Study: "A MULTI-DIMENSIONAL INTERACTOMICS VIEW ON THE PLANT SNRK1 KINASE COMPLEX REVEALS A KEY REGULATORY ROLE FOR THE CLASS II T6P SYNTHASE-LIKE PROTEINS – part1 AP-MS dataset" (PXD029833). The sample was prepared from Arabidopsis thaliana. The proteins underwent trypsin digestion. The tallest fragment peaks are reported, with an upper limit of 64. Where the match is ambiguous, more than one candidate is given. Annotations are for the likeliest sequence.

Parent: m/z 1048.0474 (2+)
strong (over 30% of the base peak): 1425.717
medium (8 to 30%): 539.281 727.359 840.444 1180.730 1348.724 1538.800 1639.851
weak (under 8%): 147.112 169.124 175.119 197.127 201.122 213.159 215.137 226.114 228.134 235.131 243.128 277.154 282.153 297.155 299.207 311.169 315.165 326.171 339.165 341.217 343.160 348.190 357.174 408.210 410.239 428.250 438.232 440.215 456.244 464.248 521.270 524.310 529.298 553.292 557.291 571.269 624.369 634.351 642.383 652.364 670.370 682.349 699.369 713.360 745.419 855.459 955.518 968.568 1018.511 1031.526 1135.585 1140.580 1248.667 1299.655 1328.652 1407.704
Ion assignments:
* 147.11 = y1
* 201.12 = internal VT
* 213.16 = internal VL
* 215.14 = a2
* 228.13 = internal LGG
* 315.17 = internal GGVT
* 339.17 = b4-H2O
* 357.17 = b4
* 408.21 = y4
* 428.25 = a5
* 438.23 = b5-H2O
* 456.24 = b5
* 529.30 = a6
* 539.28 = b6-H2O
* 557.29 = b6
* 571.27 = y5
* 642.38 = a7
* 652.36 = b7-H2O
* 670.37 = b7
* 713.36 = y14^2
* 727.36 = y7
* 840.44 = y8
* 1140.58 = y11
* 1328.65 = y13
* 1407.70 = y14-H2O
* 1425.72 = y14
* 1538.80 = y15
* 1639.85 = y16
Possible identities:
1) ELGGVTLPSTNSVLGVYSSSK (prob. 0.99)
Modified residues: none | Molecular formula: C91H151N23O33 | Theoretical neutral mass: 2094.0845 Da | Precursor error: -2.0 ppm | Matched intensity: 66% | Backbone bonds with an ion: 11 of 20 | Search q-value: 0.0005 | Precursor neutral mass: 2094.080 Da | Order not shown by the fragments: E1-G4, S9-T10, N11-V13, G15-V16